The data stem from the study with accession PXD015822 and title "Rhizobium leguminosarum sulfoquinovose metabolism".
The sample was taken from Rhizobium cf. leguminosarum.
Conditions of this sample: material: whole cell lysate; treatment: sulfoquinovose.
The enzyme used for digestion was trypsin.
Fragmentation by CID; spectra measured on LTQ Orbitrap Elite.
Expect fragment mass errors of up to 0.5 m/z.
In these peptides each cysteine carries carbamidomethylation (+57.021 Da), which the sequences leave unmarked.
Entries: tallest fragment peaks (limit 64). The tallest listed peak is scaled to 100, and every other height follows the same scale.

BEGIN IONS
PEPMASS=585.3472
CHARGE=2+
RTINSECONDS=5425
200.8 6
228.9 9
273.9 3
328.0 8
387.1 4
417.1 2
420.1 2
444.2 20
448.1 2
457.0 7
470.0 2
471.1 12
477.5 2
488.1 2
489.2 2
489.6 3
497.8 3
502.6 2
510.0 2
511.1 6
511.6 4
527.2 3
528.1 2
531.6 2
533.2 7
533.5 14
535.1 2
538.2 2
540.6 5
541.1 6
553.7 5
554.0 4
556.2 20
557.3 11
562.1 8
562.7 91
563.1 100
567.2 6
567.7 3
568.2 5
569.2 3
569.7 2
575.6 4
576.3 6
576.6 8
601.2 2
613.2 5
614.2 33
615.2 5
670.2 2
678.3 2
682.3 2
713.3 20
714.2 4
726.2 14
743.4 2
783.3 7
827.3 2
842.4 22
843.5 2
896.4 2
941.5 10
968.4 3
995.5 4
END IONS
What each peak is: 228.9 b2; 273.9 y2; 328.0 b3; 387.1 y3; 444.2 y4; 457.0 b4; 471.1 y9²⁺; 538.2 b5-H2O; 556.2 b5; 557.3 y5; 576.3 prec-H2O²⁺; 613.2 b6; 614.2 y6; 615.2 y6 M+1; 713.3 y7; 714.2 y7 M+1; 726.2 b7; 783.3 b8; 842.4 y8; 843.5 y8 M+1; 896.4 b9; 941.5 y9; 995.5 b10
Plausible peptides:
- DLVEVGIGLVR | 0.99
PTMs: none | Calculated mass: 1168.6816 Da | Mass error: -1.5 ppm | Bonds covered: 9 of 10 | Source protein: ATP-dependent protease ATPase subunit HslU (hslU, B5ZV99) | Measured neutral mass: 1168.680 Da | Stretches of unproven order: D1-L2